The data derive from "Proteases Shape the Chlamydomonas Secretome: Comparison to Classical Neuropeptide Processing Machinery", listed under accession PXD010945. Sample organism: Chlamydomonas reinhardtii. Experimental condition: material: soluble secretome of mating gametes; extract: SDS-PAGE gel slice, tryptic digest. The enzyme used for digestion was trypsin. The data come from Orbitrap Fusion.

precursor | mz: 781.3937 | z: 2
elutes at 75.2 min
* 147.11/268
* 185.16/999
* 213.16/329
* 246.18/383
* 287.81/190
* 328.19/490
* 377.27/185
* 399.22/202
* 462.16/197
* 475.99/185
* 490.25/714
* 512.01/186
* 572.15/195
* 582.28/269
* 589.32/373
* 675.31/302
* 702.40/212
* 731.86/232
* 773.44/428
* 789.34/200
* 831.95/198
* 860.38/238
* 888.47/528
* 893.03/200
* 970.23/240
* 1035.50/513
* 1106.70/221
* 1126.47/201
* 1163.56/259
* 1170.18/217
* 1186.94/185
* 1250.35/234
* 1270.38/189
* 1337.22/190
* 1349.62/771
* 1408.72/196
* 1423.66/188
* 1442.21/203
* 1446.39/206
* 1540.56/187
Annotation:
147.11 → y1
246.18 → y2
490.25 → y4
589.32 → y5
702.40 → y6
773.44 → y7
888.47 → y8
1035.50 → y9
1163.56 → y10
582.28 → y10 2+
1349.62 → y12
675.31 → y12 2+
731.86 → y13 2+
213.16 → b2
328.19 → b3
399.22 → b4
789.34 → b7
860.38 → b8
185.16 → a2
462.16 → internal DAQM[+15.9949]
Top candidate: VLDAQM[+15.9949]DALVDEVK
Assignment confidence: secure, 99%
Mods: oxidation on M6; Formula: C66H112N16O25S; Calculated mass: 1560.7705 Da; Explained intensity: 66%; Neutral mass: 1560.773 Da